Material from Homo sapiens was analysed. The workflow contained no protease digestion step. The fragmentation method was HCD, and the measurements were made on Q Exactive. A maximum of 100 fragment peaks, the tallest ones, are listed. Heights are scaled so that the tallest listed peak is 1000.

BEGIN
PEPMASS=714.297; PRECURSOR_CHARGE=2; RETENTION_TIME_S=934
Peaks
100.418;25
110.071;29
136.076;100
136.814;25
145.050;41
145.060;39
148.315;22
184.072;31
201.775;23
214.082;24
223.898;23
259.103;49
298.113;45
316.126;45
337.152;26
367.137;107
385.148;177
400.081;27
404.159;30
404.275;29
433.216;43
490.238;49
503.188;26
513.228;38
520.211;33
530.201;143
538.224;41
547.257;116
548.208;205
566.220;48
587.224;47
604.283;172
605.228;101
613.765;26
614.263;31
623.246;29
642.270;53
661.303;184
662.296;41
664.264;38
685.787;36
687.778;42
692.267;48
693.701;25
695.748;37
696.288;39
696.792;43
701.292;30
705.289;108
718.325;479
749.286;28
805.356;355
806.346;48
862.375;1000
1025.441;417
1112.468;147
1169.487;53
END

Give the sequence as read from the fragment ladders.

The precursor ion (m/z 714.297, charge 2+) has a neutral mass of 1426.579 Da.

y fragments, read from the C-terminus, starting with one water and one proton (19.018):
y? 433.216: +414.198 = residues not identified by this step
y? 490.238: +57.022 = G
y? 547.257: +57.019 = G
y? 604.283: +57.026 = G
y? 661.303: +57.020 = G
y? 718.325: +57.022 = G
y? 805.356: +87.031 = S
y? 862.375: +57.019 = G
y? 1025.441: +163.066 = Y
y? 1112.468: +87.027 = S
y? 1169.487: +57.019 = G
Going from the last y ion to the whole peptide (MH+): 258.10 = perhaps E + E

b ladder, starting at 1.007 for a proton, read from the N-terminus:
b2 145.060: +144.053 = possibly G + S
b? 259.103: +114.043 = perhaps N, or G + G
b? 316.126: +57.023 = G
b? 566.220: +250.094 = possibly C + F, or S + Y
b? 623.246: +57.026 = G

What the steps support is <gap 144.053><gap 114.043>GSYGSGGGGG<gap 414.198>; they leave the rest open.

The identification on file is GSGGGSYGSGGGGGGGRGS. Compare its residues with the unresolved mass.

- GS: calculated 144.053, observed 144.053
- GG: calculated 114.043, observed 114.043
- GGRGS: calculated 414.198, observed 414.198
Whole peptide: calculated 1426.582 Da, measured 1426.579.

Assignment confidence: 99%
Annotated peaks:
m/z 136.08: immonium Y
m/z 145.06: b2+
m/z 184.07: b3-H2O+
m/z 259.10: b4+
m/z 298.11: b5-H2O+
m/z 316.13: b5+
m/z 385.15: b6-H2O+
m/z 433.22: y5+
m/z 490.24: y6+
m/z 513.23: y13++
m/z 538.22: a7+
m/z 547.26: y7+
m/z 548.21: b7-H2O+
m/z 566.22: b7+
m/z 604.28: y8+
m/z 605.23: b8-H2O+
m/z 613.77: y16++
m/z 614.26: y16++ iso1
m/z 623.25: b8+
m/z 642.27: y17++
m/z 661.30: y9+
m/z 685.79: y18++
m/z 692.27: b9-H2O+
m/z 701.29: y10-NH3+
m/z 705.29: precursor-H2O++
m/z 718.33: y10+
m/z 749.29: b10-H2O+
m/z 805.36: y11+
m/z 862.38: y12+
m/z 1025.44: y13+
m/z 1112.47: y14+
m/z 1169.49: y15+